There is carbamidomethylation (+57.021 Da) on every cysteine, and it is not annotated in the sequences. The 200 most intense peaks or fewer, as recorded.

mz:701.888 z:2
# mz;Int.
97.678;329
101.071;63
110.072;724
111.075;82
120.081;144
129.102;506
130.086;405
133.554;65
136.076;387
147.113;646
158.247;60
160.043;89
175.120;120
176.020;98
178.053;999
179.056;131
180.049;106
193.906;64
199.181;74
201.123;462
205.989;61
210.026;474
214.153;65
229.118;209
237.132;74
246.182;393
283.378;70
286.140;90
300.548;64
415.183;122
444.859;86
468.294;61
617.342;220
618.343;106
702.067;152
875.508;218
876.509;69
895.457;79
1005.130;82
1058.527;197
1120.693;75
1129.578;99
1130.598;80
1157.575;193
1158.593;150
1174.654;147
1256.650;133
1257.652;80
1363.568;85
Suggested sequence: DLGELPRNYVVK 0.99
PTMs: none; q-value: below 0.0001; Species: Leishmania tarentolae; Order not shown by the fragments: D1-L2, P6-N8
Peak assignments: y1-18 (129.102) | y1-17 (130.086) | imm(Y) (136.076) | y1 (147.113) | a2 (201.123) | b2 (229.118) | y2 (246.182) | b3 (286.140) | b4 (415.183) | y7 (875.508) | y7 isotope (876.509) | b8 (895.457) | b9 (1058.527) | y10 (1174.654) | b11 (1256.650) | b11 isotope (1257.652)

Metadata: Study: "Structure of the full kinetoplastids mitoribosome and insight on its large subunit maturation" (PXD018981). The study's record names Leishmania tarentolae and Trypanosoma cruzi cruzi. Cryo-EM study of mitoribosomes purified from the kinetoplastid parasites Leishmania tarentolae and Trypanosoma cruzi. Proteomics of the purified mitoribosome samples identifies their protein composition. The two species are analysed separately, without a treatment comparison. Proteins were cut into peptides with trypsin. These are HCD spectra acquired on Q Exactive.